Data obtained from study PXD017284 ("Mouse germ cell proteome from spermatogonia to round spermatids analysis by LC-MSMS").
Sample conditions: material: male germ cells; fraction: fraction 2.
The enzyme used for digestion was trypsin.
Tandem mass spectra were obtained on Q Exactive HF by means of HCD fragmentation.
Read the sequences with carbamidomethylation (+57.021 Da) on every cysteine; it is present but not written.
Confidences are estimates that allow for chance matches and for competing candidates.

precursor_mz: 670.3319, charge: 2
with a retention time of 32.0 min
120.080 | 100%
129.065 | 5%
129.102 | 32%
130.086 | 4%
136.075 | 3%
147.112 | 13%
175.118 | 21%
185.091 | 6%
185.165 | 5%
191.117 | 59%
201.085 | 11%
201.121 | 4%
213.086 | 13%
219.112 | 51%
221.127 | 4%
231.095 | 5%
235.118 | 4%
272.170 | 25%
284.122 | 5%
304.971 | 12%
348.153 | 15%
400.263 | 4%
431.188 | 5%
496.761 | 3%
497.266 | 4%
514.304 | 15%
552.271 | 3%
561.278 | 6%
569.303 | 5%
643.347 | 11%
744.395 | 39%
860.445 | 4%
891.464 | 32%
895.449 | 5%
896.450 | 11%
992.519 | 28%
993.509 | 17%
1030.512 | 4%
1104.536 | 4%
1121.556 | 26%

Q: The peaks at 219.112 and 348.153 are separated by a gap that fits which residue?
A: The interval measures 129.041 and matches glutamate (E), residue mass 129.043.

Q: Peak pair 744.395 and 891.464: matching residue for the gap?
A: Here the gap is 147.069, a match for phenylalanine (F) with its residue mass of 147.068.

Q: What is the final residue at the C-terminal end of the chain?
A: R = arginine.

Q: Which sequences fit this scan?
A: FAETFTENKPR
Reliability: 99%

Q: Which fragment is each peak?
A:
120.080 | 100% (immonium F)
129.065 | 5% (unknown)
129.102 | 32% (unknown)
130.086 | 4% (unknown)
136.075 | 3% (unknown)
147.112 | 13% (unknown)
175.118 | 21% (y1)
185.091 | 6% (unknown)
185.165 | 5% (unknown)
191.117 | 59% (a2)
201.085 | 11% (int AE)
201.121 | 4% (unknown)
213.086 | 13% (int ET-H2O)
219.112 | 51% (b2)
221.127 | 4% (unknown)
231.095 | 5% (int ET)
235.118 | 4% (unknown)
272.170 | 25% (y2)
284.122 | 5% (unknown)
304.971 | 12% (unknown)
348.153 | 15% (b3)
400.263 | 4% (y3)
431.188 | 5% (b4-H2O)
496.761 | 3% (y8^2)
497.266 | 4% (y8^2 13C)
514.304 | 15% (y4)
552.271 | 3% (y9-H2O^2)
561.278 | 6% (y9^2)
569.303 | 5% (unknown)
643.347 | 11% (y5)
744.395 | 39% (y6)
860.445 | 4% (unknown)
891.464 | 32% (y7)
895.449 | 5% (unknown)
896.450 | 11% (unknown)
992.519 | 28% (y8)
993.509 | 17% (unknown)
1030.512 | 4% (unknown)
1104.536 | 4% (y9-NH3)
1121.556 | 26% (y9)

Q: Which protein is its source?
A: Angiogenic factor with G patch and FHA domains 1 (Aggf1, Q7TN31), residues 686 to 696.

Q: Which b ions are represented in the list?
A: b2 and b3.